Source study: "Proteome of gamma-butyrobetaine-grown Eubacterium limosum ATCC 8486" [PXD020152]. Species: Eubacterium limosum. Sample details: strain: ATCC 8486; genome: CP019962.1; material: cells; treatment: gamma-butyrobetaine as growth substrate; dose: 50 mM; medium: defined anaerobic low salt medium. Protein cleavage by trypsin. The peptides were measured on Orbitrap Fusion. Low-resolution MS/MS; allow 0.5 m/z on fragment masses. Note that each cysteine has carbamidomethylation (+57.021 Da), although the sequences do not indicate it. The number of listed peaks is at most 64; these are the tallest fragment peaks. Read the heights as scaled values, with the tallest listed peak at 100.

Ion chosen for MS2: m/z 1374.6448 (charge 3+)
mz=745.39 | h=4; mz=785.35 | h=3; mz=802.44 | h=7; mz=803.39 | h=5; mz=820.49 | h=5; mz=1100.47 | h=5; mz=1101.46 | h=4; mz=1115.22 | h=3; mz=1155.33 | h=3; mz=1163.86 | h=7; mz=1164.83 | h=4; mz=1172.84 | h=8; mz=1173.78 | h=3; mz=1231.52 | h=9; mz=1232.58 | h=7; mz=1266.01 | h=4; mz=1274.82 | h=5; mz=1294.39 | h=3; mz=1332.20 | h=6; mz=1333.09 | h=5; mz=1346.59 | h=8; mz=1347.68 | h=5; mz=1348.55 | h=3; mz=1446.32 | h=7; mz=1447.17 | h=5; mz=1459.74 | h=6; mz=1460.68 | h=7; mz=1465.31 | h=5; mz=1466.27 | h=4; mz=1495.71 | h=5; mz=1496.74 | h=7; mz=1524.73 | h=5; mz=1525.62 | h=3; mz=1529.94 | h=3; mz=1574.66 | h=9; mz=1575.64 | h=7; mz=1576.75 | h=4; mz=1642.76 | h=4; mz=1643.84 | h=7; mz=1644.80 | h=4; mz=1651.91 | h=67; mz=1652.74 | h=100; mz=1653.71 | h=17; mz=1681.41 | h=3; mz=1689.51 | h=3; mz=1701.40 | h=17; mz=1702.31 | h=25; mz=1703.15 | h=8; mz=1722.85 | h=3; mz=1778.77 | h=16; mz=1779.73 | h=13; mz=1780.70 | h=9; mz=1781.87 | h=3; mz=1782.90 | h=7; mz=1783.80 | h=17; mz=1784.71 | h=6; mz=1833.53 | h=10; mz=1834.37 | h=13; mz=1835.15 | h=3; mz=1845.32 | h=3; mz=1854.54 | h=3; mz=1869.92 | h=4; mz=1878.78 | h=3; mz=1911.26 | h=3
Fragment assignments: y7+ 745.39 | y11+ 1100.47 | y12+ 1231.52 | y13+ 1346.59 | y14+ 1459.74 | y15+ 1574.66 | y17+ 1778.77 | y26++ 1465.31 | y29++ 1651.91 | y30++ 1701.40 | y31++ 1782.90 | y32++ 1833.53 | b8+ 820.49 | b20++ 1172.84 | b23++ 1332.20 | b25++ 1446.32 | b13-NH3+ 1495.71 | y11+ iso1 1101.46 | y12+ iso1 1232.58 | y13+ iso1 1347.68 | y15+ iso1 1575.64 | y17+ iso1 1779.73
Candidate sequences:
1. IGTNATYVPFEYRDENNEMVGFDIDMGNAIAEELGVK | 90%
Modifications: none
Molecular formula: C180H273N45O62S2
Theoretical neutral mass: 4120.9034 Da
Matched intensity: 41%
Bonds covered: 12 of 36
From protein: Basic amino acid ABC transporter substrate-binding protein (B2M23_17540, A0AAC9W4E4)
Location: 41-77
Protein's organism: Eubacterium limosum
Measured neutral mass: 4120.913 Da